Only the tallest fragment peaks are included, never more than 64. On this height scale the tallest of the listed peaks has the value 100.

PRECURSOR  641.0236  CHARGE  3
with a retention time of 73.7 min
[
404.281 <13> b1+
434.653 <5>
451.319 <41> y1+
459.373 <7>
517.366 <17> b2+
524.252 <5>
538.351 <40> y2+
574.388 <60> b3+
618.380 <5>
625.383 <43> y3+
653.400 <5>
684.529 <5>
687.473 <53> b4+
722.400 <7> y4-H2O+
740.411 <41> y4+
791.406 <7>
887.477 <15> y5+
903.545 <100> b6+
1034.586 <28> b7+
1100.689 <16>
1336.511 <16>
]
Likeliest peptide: [TMTpro]-VLGITDMFDSSK[TMTpro]
Estimated confidence: very high
Bond coverage: 10 of 11; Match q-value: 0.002; From protein: Glia-derived nexin (SERPINE2, P07093); Protein positions: 310-321; Species: Homo sapiens; Measured neutral mass: 1920.049 Da; Order taken from the database: T5-D6

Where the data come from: The biological material was derived from Homo sapiens. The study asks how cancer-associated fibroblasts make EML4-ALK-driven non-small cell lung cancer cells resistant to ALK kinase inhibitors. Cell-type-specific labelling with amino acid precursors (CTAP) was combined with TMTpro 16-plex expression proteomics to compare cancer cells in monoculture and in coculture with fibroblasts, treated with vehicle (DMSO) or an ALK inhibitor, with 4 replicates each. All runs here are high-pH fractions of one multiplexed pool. Sample conditions: run type: fraction series; extract: whole proteome (no phospho-enrichment); tmt channels: vehicle (DMSO) or ALK inhibitor (AL1), monoculture or coculture with fibroblasts, 4 replicates each; fraction: 22. Digestion protease: trypsin. Spectra were acquired on Q Exactive.